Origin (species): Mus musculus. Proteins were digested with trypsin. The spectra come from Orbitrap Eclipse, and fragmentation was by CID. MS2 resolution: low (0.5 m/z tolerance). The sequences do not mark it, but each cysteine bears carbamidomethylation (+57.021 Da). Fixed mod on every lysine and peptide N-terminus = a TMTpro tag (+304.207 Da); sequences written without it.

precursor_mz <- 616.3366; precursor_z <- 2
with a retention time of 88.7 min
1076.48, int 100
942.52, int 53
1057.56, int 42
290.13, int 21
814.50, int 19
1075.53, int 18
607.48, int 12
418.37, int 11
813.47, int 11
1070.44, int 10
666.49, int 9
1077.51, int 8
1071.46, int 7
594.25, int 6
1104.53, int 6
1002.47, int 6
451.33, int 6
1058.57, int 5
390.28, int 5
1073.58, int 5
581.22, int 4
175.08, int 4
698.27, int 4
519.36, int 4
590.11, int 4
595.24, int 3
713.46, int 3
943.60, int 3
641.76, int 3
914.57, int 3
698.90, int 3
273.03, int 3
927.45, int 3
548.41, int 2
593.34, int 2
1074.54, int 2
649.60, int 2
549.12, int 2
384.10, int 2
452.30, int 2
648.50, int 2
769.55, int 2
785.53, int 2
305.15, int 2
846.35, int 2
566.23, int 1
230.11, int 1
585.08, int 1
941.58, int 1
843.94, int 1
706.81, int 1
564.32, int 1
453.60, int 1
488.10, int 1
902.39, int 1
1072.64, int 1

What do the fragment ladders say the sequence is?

From precursor m/z 616.3366 and charge 2+, the neutral mass comes to 1230.659 Da.

y series read C-terminus first; origin at water plus a proton (19.018):
y1 175.08: +156.06 = R
y2 290.13: +115.05 = D
y(n) 713.46: +423.33 = an open gap
y(n) 814.50: +101.04 = T
Step from the final y ion to the whole peptide (MH+): 417.17 = L/I with the terminal +304.21

b ions: N-terminus first, starting mass one proton (1.007):
b1 418.37: +417.36 = L/I with the terminal +304.21
b2 519.36: +100.99 = T
b3 666.49: +147.13 = F
b4 813.47: +146.98 = F
b5 942.52: +129.05 = E
b6 1057.56: +115.04 = D
Gap from the last b ion to MH+ - H2O: 156.10 = R

Matched to ITFFEDR, 1230.657 Da calc. Telling L from I takes more than these masses.

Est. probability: 99%
Assigned peaks: 175.08 -> y1; 290.13 -> y2; 713.46 -> y5; 814.50 -> y6; 418.37 -> b1; 519.36 -> b2; 666.49 -> b3; 813.47 -> b4; 942.52 -> b5; 1057.56 -> b6; 273.03 -> y2-NH3; 390.28 -> a1; 914.57 -> a5; 607.48 -> precursor-H2O 2+; 943.60 -> b5 M+1; 1058.57 -> b6 M+1